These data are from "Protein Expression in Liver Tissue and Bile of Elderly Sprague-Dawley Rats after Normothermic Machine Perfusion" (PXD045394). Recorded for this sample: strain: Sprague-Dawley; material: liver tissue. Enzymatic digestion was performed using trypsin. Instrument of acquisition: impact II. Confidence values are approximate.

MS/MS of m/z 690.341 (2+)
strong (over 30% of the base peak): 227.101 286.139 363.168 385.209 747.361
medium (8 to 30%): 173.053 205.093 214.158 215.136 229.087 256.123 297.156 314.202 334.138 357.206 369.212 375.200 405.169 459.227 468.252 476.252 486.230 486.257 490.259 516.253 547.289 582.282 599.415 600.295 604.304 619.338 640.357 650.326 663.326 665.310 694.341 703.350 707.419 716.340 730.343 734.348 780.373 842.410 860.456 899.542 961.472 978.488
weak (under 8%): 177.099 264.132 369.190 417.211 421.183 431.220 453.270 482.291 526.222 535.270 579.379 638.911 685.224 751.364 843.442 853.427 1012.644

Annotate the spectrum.
173.053 (b1) | 227.101 (y2-H2O) | 286.139 (b2) | 334.138 (internal-GFE) | 363.168 (internal-TNF) | 375.200 (internal-NFL) | 385.209 (b3) | 468.252 (b4-H2O) | 476.252 (internal-TNFL) | 486.257 (b4) | 582.282 (b5-H2O) | 600.295 (b5) | 730.343 (b6-NH3) | 747.361 (b6) | 860.456 (b7)

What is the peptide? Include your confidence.
[Carbamyl]-EIVTNFLAGFEP
ID confidence: 90%

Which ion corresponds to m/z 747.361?
Ion b6 is the peak at m/z 747.361: the first 6 residues (EIVTNF), charge 1+.

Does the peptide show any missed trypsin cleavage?
No missed cleavages.

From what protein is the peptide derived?
ATP synthase F(1) complex subunit alpha, mitochondrial (Atp5f1a, P15999), residues 542 to 553 (shared; other genes: 1).

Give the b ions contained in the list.
b1, b2, b3, b4, b5, b6 and b7.